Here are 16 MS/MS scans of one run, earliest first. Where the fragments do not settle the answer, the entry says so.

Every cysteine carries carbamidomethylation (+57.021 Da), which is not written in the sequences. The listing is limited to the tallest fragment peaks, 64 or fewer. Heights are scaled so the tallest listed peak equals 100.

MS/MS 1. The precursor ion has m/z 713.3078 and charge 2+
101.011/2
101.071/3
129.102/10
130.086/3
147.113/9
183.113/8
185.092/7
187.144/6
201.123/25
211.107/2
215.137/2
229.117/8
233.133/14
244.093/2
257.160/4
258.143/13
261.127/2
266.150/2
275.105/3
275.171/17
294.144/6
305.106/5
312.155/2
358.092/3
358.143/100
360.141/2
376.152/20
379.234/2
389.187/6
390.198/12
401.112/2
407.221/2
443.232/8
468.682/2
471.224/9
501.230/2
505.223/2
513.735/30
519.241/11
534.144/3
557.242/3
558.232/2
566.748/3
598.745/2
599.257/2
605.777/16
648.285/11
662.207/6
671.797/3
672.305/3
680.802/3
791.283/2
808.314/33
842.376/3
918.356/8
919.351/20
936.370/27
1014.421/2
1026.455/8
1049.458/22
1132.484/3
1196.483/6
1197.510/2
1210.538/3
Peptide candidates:
  EVM[+15.9949]IQCEEDQK via the M+1 peak	confident
Formula: C56H93N15O24S2 | Calculated monoisotopic mass: 1423.5959 Da | Share of listed intensity explained: 74% | Species: Psylliodes chrysocephalus
Peak assignments: 101.071 = imm(Q); 129.102 = y1-H2O; 130.086 = y1-NH3; 147.113 = y1; 201.123 = a2; 211.107 = b2-H2O; 229.117 = b2; 233.133 = int(M[+15.9949]I-CO); 244.093 = int(DQ); 257.160 = y2-H2O; 258.143 = y2-NH3; 261.127 = int(M[+15.9949]I); 275.171 = y2; 312.155 = b3-CH4SO; 358.143 = b3-H2O; 376.152 = b3; 389.187 = int(M[+15.9949]IQ); 390.198 = y3; 468.682 = y7++; 471.224 = b4-H2O; 501.230 = y4-H2O; 519.241 = y4; 566.748 = y9-CH4SO++; 598.745 = y9++; 648.285 = y5; 680.802 = prec-CH4SO++; 791.283 = y6-NH3; 808.314 = y6; 842.376 = b7-CH4SO; 918.356 = y7-H2O; 919.351 = y7-NH3; 936.370 = y7; 1049.458 = y8; 1196.483 = y9

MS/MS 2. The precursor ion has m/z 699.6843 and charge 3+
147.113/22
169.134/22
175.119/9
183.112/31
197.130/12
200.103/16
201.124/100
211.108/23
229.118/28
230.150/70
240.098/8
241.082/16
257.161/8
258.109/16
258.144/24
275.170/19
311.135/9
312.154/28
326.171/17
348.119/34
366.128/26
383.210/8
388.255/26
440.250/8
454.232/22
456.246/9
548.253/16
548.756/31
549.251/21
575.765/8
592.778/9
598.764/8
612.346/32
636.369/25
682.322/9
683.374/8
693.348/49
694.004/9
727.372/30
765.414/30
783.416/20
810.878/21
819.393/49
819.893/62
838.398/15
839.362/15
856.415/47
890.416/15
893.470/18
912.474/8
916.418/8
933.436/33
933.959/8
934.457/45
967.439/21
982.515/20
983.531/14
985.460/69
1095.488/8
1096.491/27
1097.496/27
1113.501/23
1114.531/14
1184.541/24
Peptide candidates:
  EVTKPVEQAQEEDSHLQK via the M+2 peak	confident
Formula: C88H143N25O34 | Calculated monoisotopic mass: 2094.0229 Da | Share of listed intensity explained: 81% | Species: Psylliodes chrysocephalus
Peak assignments: 147.113 = y1; 169.134 = int(PV-CO); 197.130 = int(PV); 200.103 = int(QA); 201.124 = a2; 211.108 = b2-H2O; 229.118 = b2; 230.150 = int(TK); 240.098 = int(EQ-H2O); 257.161 = y2-H2O; 258.109 = int(EQ); 258.144 = y2-NH3; 275.170 = y2; 312.154 = b3-H2O; 326.171 = int(PVE); 383.210 = b7-H2O++; 388.255 = y3; 440.250 = b4-H2O; 454.232 = int(PVEQ); 456.246 = b8++; 548.253 = y9-H2O++; 548.756 = y9-NH3++; 592.778 = y10++; 612.346 = y5; 636.369 = b6-H2O; 693.348 = prec-NH3+++; 727.372 = y6; 765.414 = b7-H2O; 783.416 = b7; 810.878 = y14-NH3++; 819.393 = y14++; 819.893 = y14++ isotope; 838.398 = y7-H2O; 856.415 = y7; 893.470 = b8-H2O; 933.959 = y16++; 934.457 = y16++ isotope; 967.439 = y8-H2O; 982.515 = b9; 985.460 = y8; 1095.488 = y9-H2O; 1096.491 = y9-NH3; 1097.496 = y9-NH3 isotope; 1113.501 = y9; 1184.541 = y10

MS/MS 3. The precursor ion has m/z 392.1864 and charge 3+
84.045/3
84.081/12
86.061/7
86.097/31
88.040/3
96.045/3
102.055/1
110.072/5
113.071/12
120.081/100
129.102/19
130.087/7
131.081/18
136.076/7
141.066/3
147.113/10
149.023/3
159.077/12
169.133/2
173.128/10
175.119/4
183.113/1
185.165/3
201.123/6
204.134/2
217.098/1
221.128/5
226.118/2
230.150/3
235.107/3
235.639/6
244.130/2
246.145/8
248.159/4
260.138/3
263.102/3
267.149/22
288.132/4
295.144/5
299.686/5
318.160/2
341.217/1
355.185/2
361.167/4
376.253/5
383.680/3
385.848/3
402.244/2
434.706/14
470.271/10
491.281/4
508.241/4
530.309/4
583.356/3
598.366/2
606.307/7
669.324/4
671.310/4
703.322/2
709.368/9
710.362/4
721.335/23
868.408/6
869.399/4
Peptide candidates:
  GTFFDDDKTK via the M+1 peak	confident
Formula: C52H76N12O19 | Calculated monoisotopic mass: 1172.5350 Da | Share of listed intensity explained: 59% | Species: Psylliodes chrysocephalus
Peak assignments: 84.081 = imm(K-NH3); 88.040 = imm(D); 120.081 = imm(F); 129.102 = y1-H2O; 130.087 = y1-NH3; 131.081 = a2; 141.066 = b2-H2O; 147.113 = y1; 159.077 = b2; 230.150 = y2-H2O; 235.107 = int(FD-CO); 244.130 = int(DK); 246.145 = y4++; 248.159 = y2; 263.102 = int(FD); 288.132 = b3-H2O; 295.144 = y5-NH3++; 361.167 = y6++; 376.253 = y3; 385.848 = prec-H2O+++; 434.706 = y7++; 491.281 = y4; 508.241 = y8++; 606.307 = y5; 703.322 = y6-H2O; 721.335 = y6; 868.408 = y7

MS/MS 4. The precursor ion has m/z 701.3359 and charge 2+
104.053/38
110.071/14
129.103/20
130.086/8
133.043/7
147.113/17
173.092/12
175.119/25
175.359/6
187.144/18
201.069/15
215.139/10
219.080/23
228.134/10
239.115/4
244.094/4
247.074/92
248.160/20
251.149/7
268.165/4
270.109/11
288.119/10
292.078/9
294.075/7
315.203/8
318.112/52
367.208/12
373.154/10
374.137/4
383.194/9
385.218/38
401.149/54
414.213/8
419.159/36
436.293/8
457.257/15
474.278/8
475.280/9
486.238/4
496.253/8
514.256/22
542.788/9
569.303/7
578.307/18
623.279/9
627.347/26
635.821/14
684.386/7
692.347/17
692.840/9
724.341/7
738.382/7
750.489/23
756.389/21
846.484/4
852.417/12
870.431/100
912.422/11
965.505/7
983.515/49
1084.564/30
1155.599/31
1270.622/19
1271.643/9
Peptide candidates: no reliable match

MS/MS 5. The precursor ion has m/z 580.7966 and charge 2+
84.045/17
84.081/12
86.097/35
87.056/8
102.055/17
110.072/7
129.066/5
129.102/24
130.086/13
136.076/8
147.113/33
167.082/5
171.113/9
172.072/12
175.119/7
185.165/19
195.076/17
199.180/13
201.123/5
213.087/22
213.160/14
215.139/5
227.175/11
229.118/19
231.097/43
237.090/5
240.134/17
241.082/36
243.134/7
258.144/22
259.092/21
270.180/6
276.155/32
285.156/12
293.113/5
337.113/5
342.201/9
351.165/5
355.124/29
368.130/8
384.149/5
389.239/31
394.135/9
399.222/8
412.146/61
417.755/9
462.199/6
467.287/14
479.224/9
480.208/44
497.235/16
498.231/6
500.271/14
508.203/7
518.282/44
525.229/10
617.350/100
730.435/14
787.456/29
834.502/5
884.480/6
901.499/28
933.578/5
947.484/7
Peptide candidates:
  EENGIVEIEK via the M+1 peak	confident
Formula: C49H82N12O20 | Calculated monoisotopic mass: 1158.5768 Da | Share of listed intensity explained: 74% | Species: Psylliodes chrysocephalus
Peak assignments: 84.045 = imm(E-H2O); 84.081 = imm(K-NH3); 86.097 = imm(L/I); 87.056 = imm(N); 102.055 = a1; 129.102 = y1-H2O; 130.086 = y1-NH3; 147.113 = y1; 171.113 = int(GI); 172.072 = int(NG); 185.165 = int(IV-CO); 201.123 = int(VE-CO); 213.160 = int(IV); 215.139 = int(EI-CO); 229.118 = int(VE); 231.097 = a2; 241.082 = b2-H2O; 243.134 = int(EI); 258.144 = y2-H2O; 259.092 = b2; 270.180 = int(GIV); 276.155 = y2; 285.156 = int(NGI); 342.201 = int(IVE); 355.124 = b3-H2O; 389.239 = y3; 399.222 = int(GIVE); 412.146 = b4-H2O; 500.271 = y4-H2O; 518.282 = y4; 525.229 = b5-H2O; 617.350 = y5; 730.435 = y6; 787.456 = y7; 884.480 = y8-NH3; 901.499 = y8

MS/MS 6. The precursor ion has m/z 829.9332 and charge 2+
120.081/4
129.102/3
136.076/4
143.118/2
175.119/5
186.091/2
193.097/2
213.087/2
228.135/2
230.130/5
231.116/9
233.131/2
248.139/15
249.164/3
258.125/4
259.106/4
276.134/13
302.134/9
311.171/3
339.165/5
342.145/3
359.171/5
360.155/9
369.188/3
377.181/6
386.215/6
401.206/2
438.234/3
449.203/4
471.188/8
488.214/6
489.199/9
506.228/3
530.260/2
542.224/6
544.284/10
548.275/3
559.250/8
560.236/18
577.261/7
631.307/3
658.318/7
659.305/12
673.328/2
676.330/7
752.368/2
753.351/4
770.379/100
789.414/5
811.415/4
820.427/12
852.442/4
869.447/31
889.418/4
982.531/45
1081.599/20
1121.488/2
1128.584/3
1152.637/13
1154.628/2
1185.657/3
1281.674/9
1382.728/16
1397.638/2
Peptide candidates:
  QFTEAVLVPEGTPNR via the M+1 peak	confident
Formula: C73H116N20O24 | Calculated monoisotopic mass: 1656.8471 Da | Share of listed intensity explained: 81% | Species: Psylliodes chrysocephalus
Peak assignments: 120.081 = imm(F); 175.119 = y1; 248.139 = a2; 258.125 = b2-H2O; 259.106 = b2-NH3; 276.134 = b2; 302.134 = int(TEA); 359.171 = b3-H2O; 360.155 = b3-NH3; 369.188 = y3-NH3; 377.181 = b3; 386.215 = y3; 449.203 = int(FTEA); 488.214 = b4-H2O; 489.199 = b4-NH3; 506.228 = b4; 544.284 = y5; 559.250 = b5-H2O; 560.236 = b5-NH3; 577.261 = b5; 658.318 = b6-H2O; 659.305 = b6-NH3; 673.328 = y6; 676.330 = b6; 752.368 = y7-H2O; 753.351 = y7-NH3; 770.379 = y7; 789.414 = b7; 820.427 = prec-H2O++; 869.447 = y8; 982.531 = y9; 1081.599 = y10; 1152.637 = y11; 1281.674 = y12; 1382.728 = y13

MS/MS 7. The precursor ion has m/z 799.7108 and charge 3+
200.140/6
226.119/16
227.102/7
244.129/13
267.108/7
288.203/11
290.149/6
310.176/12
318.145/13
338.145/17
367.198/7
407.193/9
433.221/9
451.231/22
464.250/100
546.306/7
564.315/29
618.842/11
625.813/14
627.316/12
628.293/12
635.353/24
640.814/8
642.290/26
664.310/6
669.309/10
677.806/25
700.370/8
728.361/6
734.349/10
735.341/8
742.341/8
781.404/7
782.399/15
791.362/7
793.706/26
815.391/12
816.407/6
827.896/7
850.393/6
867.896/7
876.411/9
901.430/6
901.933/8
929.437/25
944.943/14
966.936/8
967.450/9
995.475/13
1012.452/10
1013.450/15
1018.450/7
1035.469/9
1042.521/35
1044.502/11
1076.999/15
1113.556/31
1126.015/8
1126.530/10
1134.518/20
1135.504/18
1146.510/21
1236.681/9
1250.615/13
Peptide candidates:
  KDYTSFFEQHALNSTYPGYK via the M+1 peak	confident
Formula: C111H154N26O34 | Calculated monoisotopic mass: 2395.1121 Da | Share of listed intensity explained: 63% | Species: Psylliodes chrysocephalus
Peak assignments: 226.119 = b2-H2O; 227.102 = b2-NH3; 244.129 = b2; 310.176 = y2; 318.145 = int(YPG); 367.198 = y3; 407.193 = b3; 464.250 = y4; 625.813 = y11++; 627.316 = y5; 642.290 = b10++; 677.806 = b11++; 728.361 = y6; 734.349 = b12++; 742.341 = b6; 791.362 = b13++; 793.706 = prec-NH3+++; 815.391 = y7; 827.896 = y14++; 876.411 = b15-H2O++; 901.430 = y15++; 901.933 = y15++ isotope; 929.437 = y8; 944.943 = y16++; 966.936 = b16++; 995.475 = y17++; 1018.450 = b8; 1035.469 = b18-NH3++; 1042.521 = y9; 1076.999 = y18++; 1113.556 = y10; 1134.518 = y19++; 1146.510 = b9; 1250.615 = y11

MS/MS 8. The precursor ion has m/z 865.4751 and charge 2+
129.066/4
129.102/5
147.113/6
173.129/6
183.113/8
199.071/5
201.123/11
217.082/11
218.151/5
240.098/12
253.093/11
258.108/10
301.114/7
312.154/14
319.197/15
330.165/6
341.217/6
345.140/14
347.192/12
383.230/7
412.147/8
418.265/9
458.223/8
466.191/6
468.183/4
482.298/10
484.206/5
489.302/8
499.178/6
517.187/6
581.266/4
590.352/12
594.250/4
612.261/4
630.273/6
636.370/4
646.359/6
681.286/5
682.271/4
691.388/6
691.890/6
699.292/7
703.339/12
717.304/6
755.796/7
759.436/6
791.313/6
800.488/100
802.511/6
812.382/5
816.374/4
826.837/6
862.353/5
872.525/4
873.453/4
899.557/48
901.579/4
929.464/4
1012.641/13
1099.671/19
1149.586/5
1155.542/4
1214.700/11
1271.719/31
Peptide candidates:
  ISEQGDSIVPITAVTAK via the M+1 peak	confident
Formula: C75H129N19O27 | Calculated monoisotopic mass: 1727.9305 Da | Share of listed intensity explained: 74% | Species: Psylliodes chrysocephalus
Peak assignments: 129.102 = y1-H2O; 147.113 = y1; 173.129 = a2; 183.113 = b2-H2O; 199.071 = int(SE-H2O); 201.123 = b2; 217.082 = int(SE); 218.151 = y2; 240.098 = int(EQ-H2O); 258.108 = int(EQ); 301.114 = int(QGD); 312.154 = b3-H2O; 319.197 = y3; 330.165 = b3; 345.140 = int(SEQ); 383.230 = int(PITA); 418.265 = y4; 458.223 = b4; 482.298 = int(PITAV); 489.302 = y5; 590.352 = y6; 612.261 = b6-H2O; 630.273 = b6; 636.370 = y13++; 691.388 = y14-H2O++; 691.890 = y14-H2O++ isotope; 699.292 = b7-H2O; 717.304 = b7; 800.488 = y8; 812.382 = b8-H2O; 899.557 = y9; 929.464 = b9; 1012.641 = y10; 1099.671 = y11; 1214.700 = y12; 1271.719 = y13

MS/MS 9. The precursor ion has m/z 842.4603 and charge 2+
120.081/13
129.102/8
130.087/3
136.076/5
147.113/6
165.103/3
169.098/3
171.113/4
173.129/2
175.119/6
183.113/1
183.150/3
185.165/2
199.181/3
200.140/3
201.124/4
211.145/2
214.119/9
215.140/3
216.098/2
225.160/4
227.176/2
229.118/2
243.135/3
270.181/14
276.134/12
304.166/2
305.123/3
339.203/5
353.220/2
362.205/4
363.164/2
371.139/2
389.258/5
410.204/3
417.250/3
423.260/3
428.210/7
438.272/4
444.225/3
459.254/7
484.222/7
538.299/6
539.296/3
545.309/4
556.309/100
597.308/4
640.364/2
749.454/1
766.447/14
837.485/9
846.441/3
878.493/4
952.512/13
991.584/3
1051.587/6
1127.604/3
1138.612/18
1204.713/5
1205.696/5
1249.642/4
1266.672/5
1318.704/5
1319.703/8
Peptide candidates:
  LGVFQSVDAPIPPSQK via the M+1 peak	confident
Formula: C77H123N19O23 | Calculated monoisotopic mass: 1681.9039 Da | Share of listed intensity explained: 69% | Species: Psylliodes chrysocephalus
Peak assignments: 120.081 = imm(F); 129.102 = y1-H2O; 130.087 = y1-NH3; 147.113 = y1; 169.098 = int(AP); 171.113 = b2; 183.150 = int(PI-CO); 211.145 = int(PI); 216.098 = int(QS); 270.181 = b3; 276.134 = int(FQ); 304.166 = int(GVF); 362.205 = y3; 363.164 = int(FQS); 389.258 = a4; 410.204 = int(PPSQ); 417.250 = b4; 459.254 = y4; 538.299 = y5-H2O; 545.309 = b5; 556.309 = y5; 766.447 = y7; 837.485 = y8; 846.441 = b8; 952.512 = y9; 1051.587 = y10; 1127.604 = b11; 1138.612 = y11; 1249.642 = y12-NH3; 1266.672 = y12

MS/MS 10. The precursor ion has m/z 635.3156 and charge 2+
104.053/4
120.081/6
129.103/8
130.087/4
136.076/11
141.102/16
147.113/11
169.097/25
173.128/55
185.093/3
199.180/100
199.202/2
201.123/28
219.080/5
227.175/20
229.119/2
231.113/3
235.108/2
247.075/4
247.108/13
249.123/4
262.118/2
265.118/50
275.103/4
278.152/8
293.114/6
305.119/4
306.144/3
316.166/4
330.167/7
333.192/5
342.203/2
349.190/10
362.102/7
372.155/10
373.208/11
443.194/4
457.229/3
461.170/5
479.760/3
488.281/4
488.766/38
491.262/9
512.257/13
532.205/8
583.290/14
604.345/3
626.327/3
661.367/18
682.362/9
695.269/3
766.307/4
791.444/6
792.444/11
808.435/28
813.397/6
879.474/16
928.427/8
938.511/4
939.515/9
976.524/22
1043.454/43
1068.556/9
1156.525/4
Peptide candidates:
  EYPAFGLGTWK via the M+1 peak	fairly confident
Formula: C62H85N13O16 | Calculated monoisotopic mass: 1267.6237 Da | Share of listed intensity explained: 34% | Species: Psylliodes chrysocephalus
Peak assignments: 120.081 = imm(F); 129.103 = y1-H2O; 130.087 = y1-NH3; 136.076 = imm(Y); 147.113 = y1; 265.118 = a2; 275.103 = b2-H2O; 293.114 = b2; 316.166 = y2-NH3; 333.192 = y2; 372.155 = b3-H2O; 443.194 = b4-H2O; 479.760 = y9-H2O++; 488.766 = y9++; 491.262 = y4; 604.345 = y5; 661.367 = y6; 808.435 = y7; 879.474 = y8; 976.524 = y9

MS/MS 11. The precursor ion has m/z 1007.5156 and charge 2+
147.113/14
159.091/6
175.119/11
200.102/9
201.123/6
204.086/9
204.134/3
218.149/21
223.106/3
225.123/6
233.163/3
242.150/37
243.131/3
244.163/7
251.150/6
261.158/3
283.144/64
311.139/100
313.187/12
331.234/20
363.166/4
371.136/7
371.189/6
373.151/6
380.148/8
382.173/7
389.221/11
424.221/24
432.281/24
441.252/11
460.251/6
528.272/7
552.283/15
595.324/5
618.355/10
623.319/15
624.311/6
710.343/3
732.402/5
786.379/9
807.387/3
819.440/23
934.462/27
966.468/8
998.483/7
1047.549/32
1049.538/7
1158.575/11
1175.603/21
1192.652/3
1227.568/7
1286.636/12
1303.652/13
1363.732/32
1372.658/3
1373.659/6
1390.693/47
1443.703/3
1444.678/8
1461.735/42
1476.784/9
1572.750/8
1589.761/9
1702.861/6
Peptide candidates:
  YFLQASQQLDSNWTLAK via the M+1 peak	fairly confident
Formula: C92H137N23O28 | Calculated monoisotopic mass: 2012.0003 Da | Share of listed intensity explained: 75% | Species: Psylliodes chrysocephalus
Peak assignments: 147.113 = y1; 159.091 = imm(W); 200.102 = int(QA); 201.123 = y2-NH3; 218.149 = y2; 233.163 = int(FL-CO); 242.150 = int(LQ); 261.158 = int(FL); 283.144 = a2; 311.139 = b2; 313.187 = int(LQA); 331.234 = y3; 424.221 = b3; 432.281 = y4; 552.283 = b4; 595.324 = a5; 618.355 = y5; 623.319 = b5; 710.343 = b6; 732.402 = y6; 819.440 = y7; 934.462 = y8; 966.468 = b8; 998.483 = prec-NH3++; 1047.549 = y9; 1158.575 = y10-NH3; 1175.603 = y10; 1286.636 = y11-NH3; 1303.652 = y11; 1373.659 = y12-NH3; 1390.693 = y12; 1443.703 = y13-H2O; 1461.735 = y13; 1572.750 = y14-NH3; 1702.861 = y15

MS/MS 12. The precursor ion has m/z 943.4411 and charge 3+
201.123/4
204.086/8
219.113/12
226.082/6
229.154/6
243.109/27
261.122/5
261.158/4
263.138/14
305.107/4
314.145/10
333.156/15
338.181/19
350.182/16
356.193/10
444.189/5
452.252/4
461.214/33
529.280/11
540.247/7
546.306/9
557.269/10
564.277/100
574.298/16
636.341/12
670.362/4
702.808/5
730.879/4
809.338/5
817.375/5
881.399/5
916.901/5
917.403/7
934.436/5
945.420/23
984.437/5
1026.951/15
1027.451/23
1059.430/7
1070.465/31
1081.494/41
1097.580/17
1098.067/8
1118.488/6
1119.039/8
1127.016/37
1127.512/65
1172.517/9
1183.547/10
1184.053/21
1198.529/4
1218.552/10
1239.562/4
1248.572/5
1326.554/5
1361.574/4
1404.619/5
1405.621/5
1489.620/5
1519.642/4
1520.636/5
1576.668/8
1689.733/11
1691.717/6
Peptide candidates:
  FANQILSYGAELDADHPGFTDPEYR via the M+2 peak	confident
Formula: C127H180N32O42 | Calculated monoisotopic mass: 2825.2933 Da | Share of listed intensity explained: 73% | Species: Psylliodes chrysocephalus
Peak assignments: 201.123 = int(LS); 219.113 = b2; 243.109 = int(NQ); 314.145 = int(ANQ); 333.156 = b3; 338.181 = y2; 356.193 = int(NQI); 444.189 = b4-NH3; 461.214 = b4; 546.306 = a5; 557.269 = b5-NH3; 564.277 = y4; 574.298 = b5; 670.362 = b6-NH3; 702.808 = y12++; 916.901 = y16++; 917.403 = y16++ isotope; 945.420 = y17++; 984.437 = y8; 1026.951 = y18++; 1027.451 = y18++ isotope; 1070.465 = y19++; 1081.494 = y9; 1118.488 = y20-NH3++; 1127.016 = y20++; 1127.512 = y20++ isotope; 1183.547 = y21++; 1184.053 = y21++ isotope; 1218.552 = y10; 1404.619 = y12; 1405.621 = y12 isotope; 1519.642 = y13; 1520.636 = y13 isotope

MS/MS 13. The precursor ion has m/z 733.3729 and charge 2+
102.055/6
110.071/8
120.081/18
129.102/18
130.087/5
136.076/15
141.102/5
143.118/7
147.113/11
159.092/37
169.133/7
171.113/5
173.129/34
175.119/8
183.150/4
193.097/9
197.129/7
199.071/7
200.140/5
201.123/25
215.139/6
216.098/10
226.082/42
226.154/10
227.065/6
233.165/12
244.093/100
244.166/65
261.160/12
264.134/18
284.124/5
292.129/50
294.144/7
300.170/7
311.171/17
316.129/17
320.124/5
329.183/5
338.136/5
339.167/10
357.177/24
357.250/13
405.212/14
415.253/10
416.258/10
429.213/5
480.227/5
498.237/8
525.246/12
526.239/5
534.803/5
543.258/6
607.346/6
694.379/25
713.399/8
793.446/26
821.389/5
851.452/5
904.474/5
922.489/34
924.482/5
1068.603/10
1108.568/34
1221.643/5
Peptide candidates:
  ENIWEVSSYLPK via the M+1 peak	confident
Formula: C68H101N15O21 | Calculated monoisotopic mass: 1463.7296 Da | Share of listed intensity explained: 61% | Species: Psylliodes chrysocephalus
Peak assignments: 102.055 = a1; 129.102 = y1-H2O; 130.087 = y1-NH3; 136.076 = imm(Y); 147.113 = y1; 159.092 = imm(W); 216.098 = a2; 226.082 = b2-H2O; 226.154 = y2-H2O; 227.065 = b2-NH3; 244.093 = b2; 244.166 = y2; 300.170 = int(IW); 316.129 = int(WE); 320.124 = int(SSY-H2O); 329.183 = a3; 338.136 = int(SSY); 339.167 = b3-H2O; 357.177 = b3; 357.250 = y3; 429.213 = int(IWE); 525.246 = b4-H2O; 543.258 = b4; 607.346 = y5; 694.379 = y6; 793.446 = y7; 904.474 = y8-H2O; 922.489 = y8; 1108.568 = y9; 1221.643 = y10

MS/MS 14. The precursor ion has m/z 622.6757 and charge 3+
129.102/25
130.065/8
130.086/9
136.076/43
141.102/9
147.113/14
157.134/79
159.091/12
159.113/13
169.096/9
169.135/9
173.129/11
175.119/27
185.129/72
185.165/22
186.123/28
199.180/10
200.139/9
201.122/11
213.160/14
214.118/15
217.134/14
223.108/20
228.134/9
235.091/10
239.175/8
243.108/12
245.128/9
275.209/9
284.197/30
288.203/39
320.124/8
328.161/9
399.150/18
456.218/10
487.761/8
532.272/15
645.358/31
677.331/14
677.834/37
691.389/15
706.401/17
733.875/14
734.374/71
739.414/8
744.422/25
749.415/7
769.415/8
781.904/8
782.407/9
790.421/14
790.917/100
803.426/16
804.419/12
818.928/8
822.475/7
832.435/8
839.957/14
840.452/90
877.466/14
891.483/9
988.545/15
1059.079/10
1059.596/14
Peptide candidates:
  NNVLHLWPFVIEDLR via the M+1 peak	fairly confident
Formula: C88H133N23O22 | Calculated monoisotopic mass: 1863.9996 Da | Share of listed intensity explained: 17% | Species: Psylliodes chrysocephalus
Peak assignments: 159.091 = imm(W); 175.119 = y1; 288.203 = y2; 328.161 = b3; 487.761 = b8++; 532.272 = y4; 645.358 = y5; 691.389 = b6; 744.422 = y6; 877.466 = b7; 891.483 = y7; 988.545 = y8

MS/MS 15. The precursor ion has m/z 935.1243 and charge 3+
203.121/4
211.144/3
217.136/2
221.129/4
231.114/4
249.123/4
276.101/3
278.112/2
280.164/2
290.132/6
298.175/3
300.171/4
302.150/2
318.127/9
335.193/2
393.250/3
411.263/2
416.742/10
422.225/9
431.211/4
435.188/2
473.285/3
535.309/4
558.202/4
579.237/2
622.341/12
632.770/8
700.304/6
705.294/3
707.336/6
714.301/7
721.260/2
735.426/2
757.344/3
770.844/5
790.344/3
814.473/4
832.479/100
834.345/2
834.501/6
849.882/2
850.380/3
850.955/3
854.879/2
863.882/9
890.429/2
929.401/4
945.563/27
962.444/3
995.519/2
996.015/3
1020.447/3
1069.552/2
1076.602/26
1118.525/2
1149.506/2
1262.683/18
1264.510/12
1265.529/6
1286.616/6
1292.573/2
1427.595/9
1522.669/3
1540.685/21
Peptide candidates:
  FTADGSKPTDEDYLWMIPISISTSK via the M+1 peak	confident
Formula: C126H192N28O42S | Calculated monoisotopic mass: 2801.3470 Da | Share of listed intensity explained: 80% | Species: Psylliodes chrysocephalus
Peak assignments: 211.144 = int(IP); 221.129 = a2; 231.114 = b2-H2O; 249.123 = b2; 280.164 = int(PIS-H2O); 290.132 = int(WM-CO); 298.175 = int(PIS); 300.171 = int(LW); 302.150 = b3-H2O; 318.127 = int(WM); 335.193 = y3; 411.263 = int(IPIS); 416.742 = y8++; 422.225 = y4; 431.211 = int(LWM); 435.188 = b4; 473.285 = y9++; 535.309 = y5; 558.202 = int(PTDED); 579.237 = b6; 622.341 = y6; 632.770 = b12++; 705.294 = b13-H2O++; 707.336 = b7; 714.301 = b13++; 735.426 = y7; 770.844 = b14++; 814.473 = y8-H2O; 832.479 = y8; 854.879 = b15-H2O++; 863.882 = b15++; 929.401 = b16++; 945.563 = y9; 1076.602 = y10; 1149.506 = b11; 1262.683 = y11; 1427.595 = b13; 1522.669 = b14-H2O; 1540.685 = b14

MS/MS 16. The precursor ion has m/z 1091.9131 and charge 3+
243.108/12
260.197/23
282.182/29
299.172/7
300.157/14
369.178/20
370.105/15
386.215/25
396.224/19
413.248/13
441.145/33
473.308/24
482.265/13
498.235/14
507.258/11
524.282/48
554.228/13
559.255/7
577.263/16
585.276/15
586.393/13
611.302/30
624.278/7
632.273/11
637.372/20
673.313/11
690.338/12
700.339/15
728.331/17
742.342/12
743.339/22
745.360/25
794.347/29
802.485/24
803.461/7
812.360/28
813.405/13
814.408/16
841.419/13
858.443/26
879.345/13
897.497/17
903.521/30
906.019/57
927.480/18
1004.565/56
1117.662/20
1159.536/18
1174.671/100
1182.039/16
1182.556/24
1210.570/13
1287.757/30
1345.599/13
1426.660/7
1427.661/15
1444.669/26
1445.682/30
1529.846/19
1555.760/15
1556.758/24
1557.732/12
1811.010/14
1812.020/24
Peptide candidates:
  LADMSNLLGEDWVP[+15.9949]LANQLGLTTSEINVIK via the M+3 peak	leaning
  LADMSNLLGEDW[+15.9949]VPLANQLGLTTSEINVIK via the M+3 peak	doubtful
The fragments leave the site open.
Species: Psylliodes chrysocephalus
Peak assignments, taking the likeliest candidate: 260.197 = y2; 299.172 = int(LAN); 300.157 = b3; 473.308 = y4; 586.393 = y5; 632.273 = b6; 728.331 = b7-NH3; 745.360 = b7; 841.419 = b8-NH3; 858.443 = b8; 903.521 = y8; 1004.565 = y9; 1117.662 = y10; 1159.536 = b11; 1174.671 = y11; 1287.757 = y12; 1345.599 = b12; 1426.660 = b13-H2O; 1427.661 = b13-NH3; 1444.669 = b13; 1445.682 = b13 isotope; 1529.846 = y14; 1557.732 = b14

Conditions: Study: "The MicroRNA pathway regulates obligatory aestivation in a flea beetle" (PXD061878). Organism of origin: Psylliodes chrysocephalus. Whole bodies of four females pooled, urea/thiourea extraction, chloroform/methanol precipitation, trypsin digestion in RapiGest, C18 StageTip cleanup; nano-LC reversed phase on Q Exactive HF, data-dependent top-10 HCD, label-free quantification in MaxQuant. Conditions of this sample: material: whole body, adult females (pool of 4). Protein cleavage by trypsin. Ions fragmented via HCD.